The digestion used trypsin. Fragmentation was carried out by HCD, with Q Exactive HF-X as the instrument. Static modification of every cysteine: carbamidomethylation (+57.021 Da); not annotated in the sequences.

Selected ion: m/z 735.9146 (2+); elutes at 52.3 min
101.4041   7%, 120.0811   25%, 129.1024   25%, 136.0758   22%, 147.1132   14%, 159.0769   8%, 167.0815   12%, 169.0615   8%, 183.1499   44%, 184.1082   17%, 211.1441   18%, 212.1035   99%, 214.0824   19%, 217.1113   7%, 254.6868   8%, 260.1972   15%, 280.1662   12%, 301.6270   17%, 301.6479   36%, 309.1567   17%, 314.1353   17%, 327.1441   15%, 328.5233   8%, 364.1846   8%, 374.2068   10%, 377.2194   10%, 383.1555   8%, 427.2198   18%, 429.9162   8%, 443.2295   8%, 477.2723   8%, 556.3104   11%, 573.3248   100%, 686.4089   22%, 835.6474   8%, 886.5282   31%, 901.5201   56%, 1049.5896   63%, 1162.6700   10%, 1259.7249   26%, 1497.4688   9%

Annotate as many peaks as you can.
147.1132 y1 +K, 260.1972 y2 +I, 573.3248 y5 +PTD, 686.4089 y6 +I, 886.5282 y8 +SL, 1049.5896 y9 +Y, 1162.6700 y10 +I, 1259.7249 y11 +P, 212.1035 b2 +PN, 309.1567 b3 +P, 129.1024 y1-H2O, 184.1082 a2, 183.1499 internal-PI-CO, 211.1441 internal-PI, 314.1353 internal-PTD, 364.1846 internal-IYS, 374.2068 internal-PIY, 427.2198 internal-IPTD, 477.2723 internal-IYSL, 136.0758 imm. Y

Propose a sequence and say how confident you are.
PNPIYSLIPTDIK
Confidence in the match: high

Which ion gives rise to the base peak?
Ion: y5. m/z: 573.3248. Corresponds to the last 5 residues (PTDIK), charge 1+.

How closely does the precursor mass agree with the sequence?
Computed m/z 735.9138, giving +1.1 ppm error.

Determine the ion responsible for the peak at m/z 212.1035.
The peak at m/z 212.1035 comes from b2, that is, the first 2 residues (PN), charge 1+.